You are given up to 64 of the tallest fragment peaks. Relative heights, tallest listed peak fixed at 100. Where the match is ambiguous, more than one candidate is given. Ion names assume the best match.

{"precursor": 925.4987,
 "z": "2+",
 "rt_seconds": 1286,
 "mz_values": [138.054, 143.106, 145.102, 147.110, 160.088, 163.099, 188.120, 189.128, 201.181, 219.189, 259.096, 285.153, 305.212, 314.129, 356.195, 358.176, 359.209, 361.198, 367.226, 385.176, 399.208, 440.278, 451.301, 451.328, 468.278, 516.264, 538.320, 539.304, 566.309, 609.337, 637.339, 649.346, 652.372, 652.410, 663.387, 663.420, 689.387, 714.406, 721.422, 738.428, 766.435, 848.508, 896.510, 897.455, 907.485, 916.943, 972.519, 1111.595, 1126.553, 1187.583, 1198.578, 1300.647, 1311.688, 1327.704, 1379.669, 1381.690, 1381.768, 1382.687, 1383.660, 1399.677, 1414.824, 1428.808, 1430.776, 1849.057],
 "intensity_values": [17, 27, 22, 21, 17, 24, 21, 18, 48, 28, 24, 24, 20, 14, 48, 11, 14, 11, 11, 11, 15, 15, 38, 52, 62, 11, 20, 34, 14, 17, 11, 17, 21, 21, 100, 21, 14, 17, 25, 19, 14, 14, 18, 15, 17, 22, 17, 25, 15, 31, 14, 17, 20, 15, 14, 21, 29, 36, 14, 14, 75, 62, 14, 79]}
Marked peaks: y3 (663.387), y8 (1198.578), y9 (1311.688), y10 (1382.687), b1 (468.278), b2 (539.304), b8 (1187.583), b10 (1399.677), b4-H2O (721.422), b6-H2O (907.485), a1 (440.278), cleaved tag (305.212)
ID: [iTRAQ8plex]-YAISEGFDPDK[iTRAQ8plex]
Chance of being right: 0.95
Next best: none
Modifications: an iTRAQ 8-plex tag on the N-terminus and an iTRAQ 8-plex tag on K11
Elemental formula: C70[13C]14H128N18[15N]2O26
Mass error: +5.9 ppm
Intensity explained: 25%
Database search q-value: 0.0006
Protein match: 4-hydroxy-3-methylbut-2-enyl diphosphate reductase (Ahy_B03g068148, A0A445A8U5)
Species: Arachis hypogaea
Observed mass: 1848.983 Da
Order not shown by the fragments: S4-D8, P9-D10

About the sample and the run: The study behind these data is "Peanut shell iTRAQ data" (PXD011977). The sample originates from Arachis hypogaea. Recorded for this sample: run type: fraction series; material: shell; extract: high-pH reversed-phase peptide fraction; itraq channels: mixed treatment conditions. The peptides result from digestion with trypsin. Measured on TripleTOF 5600.